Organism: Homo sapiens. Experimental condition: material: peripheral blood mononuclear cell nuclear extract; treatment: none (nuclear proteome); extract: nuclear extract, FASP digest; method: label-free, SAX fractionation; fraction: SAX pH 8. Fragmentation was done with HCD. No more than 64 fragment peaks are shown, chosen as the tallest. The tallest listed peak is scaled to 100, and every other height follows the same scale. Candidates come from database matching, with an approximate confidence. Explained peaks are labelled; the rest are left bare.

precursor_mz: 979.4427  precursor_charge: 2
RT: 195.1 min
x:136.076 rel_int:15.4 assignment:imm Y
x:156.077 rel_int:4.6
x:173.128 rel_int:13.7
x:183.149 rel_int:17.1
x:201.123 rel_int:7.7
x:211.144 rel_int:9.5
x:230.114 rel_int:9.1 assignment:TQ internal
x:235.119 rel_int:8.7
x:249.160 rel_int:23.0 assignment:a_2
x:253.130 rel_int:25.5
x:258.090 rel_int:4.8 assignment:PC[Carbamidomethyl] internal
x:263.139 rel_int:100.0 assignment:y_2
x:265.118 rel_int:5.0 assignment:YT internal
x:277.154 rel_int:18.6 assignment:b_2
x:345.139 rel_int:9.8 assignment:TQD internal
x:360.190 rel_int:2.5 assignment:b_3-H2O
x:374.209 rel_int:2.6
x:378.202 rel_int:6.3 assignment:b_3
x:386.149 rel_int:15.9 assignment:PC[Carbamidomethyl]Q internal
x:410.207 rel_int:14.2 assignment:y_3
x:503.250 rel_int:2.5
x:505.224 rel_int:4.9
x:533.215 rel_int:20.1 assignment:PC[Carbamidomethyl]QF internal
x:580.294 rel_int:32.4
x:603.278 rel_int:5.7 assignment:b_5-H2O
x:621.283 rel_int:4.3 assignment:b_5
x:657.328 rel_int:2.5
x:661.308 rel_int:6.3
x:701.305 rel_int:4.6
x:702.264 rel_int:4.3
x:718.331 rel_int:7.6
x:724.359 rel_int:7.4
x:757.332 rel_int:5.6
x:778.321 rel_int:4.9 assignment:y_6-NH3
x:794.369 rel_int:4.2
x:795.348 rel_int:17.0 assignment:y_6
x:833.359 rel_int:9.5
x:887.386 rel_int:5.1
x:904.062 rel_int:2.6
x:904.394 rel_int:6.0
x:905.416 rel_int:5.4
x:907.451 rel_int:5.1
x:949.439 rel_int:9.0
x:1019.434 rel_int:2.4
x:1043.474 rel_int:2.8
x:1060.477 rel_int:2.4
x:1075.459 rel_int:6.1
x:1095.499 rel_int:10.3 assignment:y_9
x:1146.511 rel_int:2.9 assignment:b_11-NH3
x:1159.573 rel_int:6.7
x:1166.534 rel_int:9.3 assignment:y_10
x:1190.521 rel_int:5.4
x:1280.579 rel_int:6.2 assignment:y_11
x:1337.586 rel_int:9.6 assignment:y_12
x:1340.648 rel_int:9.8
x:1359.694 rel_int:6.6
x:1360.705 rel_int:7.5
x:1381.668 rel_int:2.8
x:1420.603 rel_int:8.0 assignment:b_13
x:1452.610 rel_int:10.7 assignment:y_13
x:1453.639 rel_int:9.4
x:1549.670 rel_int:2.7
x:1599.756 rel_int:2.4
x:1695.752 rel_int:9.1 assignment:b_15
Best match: LYTQDGNADGKPC[Carbamidomethyl]QFPF (99%)
Formula: C87H124N22O28S
Monoisotopic mass: 1956.8676 Da
Error: +1.7 ppm
Intensity explained: 55%
Backbone bonds with an ion: 11 of 16
Protein match: Matrix metalloproteinase-9 (MMP9, P14780)
Protein positions: 276-292
Precursor neutral mass: 1956.871 Da
Residues whose order the peaks leave open: L1-Y2, D9-K11, P12-C13, P16-F17